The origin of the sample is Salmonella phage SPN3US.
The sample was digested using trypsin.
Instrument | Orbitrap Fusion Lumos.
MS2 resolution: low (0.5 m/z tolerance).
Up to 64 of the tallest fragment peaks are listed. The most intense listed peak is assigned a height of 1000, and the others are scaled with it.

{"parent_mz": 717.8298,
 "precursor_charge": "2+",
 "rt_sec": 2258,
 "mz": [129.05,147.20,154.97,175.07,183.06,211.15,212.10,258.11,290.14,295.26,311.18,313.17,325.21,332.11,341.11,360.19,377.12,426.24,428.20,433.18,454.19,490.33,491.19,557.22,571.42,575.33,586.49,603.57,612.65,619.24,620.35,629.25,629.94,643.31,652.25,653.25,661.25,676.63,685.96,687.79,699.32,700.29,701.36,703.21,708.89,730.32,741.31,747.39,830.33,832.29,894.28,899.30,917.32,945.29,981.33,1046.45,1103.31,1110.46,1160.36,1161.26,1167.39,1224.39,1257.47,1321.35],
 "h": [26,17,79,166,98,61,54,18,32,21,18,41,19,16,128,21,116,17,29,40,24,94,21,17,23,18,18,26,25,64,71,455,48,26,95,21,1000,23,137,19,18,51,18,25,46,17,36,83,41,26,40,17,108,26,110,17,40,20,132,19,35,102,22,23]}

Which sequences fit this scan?
1. IPGGESM(+15.99)QELSDR: 99%

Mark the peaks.
y1: 175.07
y2: 290.14
y3: 377.12
y4: 490.33
y5: 619.24
y6: 747.39
y7: 894.28
y8: 981.33
y10: 1167.39
y11: 1224.39
y11^2: 612.65
y12: 1321.35
y12^2: 661.25
b2: 211.15
b5: 454.19
b9: 945.29
y3-17: 360.19
y12-18^2: 652.25
a2: 183.06
a9: 917.32
parent-18^2: 708.89

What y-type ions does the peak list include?
y1, y2, y3, y4, y5, y6, y7, y8, y10, y11 and y12.

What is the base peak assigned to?
You are looking at y12^2 at m/z 661.25, which corresponds to the last 12 residues (PGGESMQELSDR), charge 2+.

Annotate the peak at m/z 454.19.
For m/z 454.19, the assignment is b5: the first 5 residues (IPGGE), charge 1+.

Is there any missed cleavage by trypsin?
No site was missed.